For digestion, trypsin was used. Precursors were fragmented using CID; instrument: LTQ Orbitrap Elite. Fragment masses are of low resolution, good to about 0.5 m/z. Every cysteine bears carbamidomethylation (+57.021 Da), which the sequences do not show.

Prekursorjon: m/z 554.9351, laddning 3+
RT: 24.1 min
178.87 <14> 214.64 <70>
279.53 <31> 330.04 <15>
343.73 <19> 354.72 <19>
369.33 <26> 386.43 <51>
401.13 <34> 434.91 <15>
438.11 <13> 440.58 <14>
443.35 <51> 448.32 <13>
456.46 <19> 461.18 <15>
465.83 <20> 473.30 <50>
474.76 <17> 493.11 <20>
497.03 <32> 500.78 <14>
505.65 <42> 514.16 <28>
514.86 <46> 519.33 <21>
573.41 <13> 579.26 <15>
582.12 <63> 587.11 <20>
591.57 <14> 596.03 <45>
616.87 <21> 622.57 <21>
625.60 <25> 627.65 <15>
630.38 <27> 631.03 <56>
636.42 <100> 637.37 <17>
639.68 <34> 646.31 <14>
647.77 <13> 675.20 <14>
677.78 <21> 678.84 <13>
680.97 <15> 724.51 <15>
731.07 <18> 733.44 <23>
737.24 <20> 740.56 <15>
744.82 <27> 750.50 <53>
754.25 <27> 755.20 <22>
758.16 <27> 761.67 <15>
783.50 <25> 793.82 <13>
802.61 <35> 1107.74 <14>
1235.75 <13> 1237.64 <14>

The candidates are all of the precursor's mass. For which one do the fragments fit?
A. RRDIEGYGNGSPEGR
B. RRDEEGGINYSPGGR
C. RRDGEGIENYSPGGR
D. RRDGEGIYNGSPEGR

The answer is B.

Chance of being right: 99%
Ion assignments: 386.43 = y4; 473.30 = y5 +S; 636.42 = y6 +Y; 750.50 = y7 +N; 461.18 = y9(2+) +GI; 1235.75 = y12 +EEG; 754.25 = y14(2+) +RD; 214.64 = b3(2+) +RRD; 279.53 = b4(2+) +E; 401.13 = b7(2+) +EGG; 596.03 = b10(2+) +INY; 639.68 = b11(2+) +S; 369.33 = y4-NH3; 448.32 = b8-H2O(2+); 587.11 = b10-H2O(2+); 630.38 = b11-H2O(2+); 744.82 = b14(2+) or y14-H2O(2+); 637.37 = y6 iso1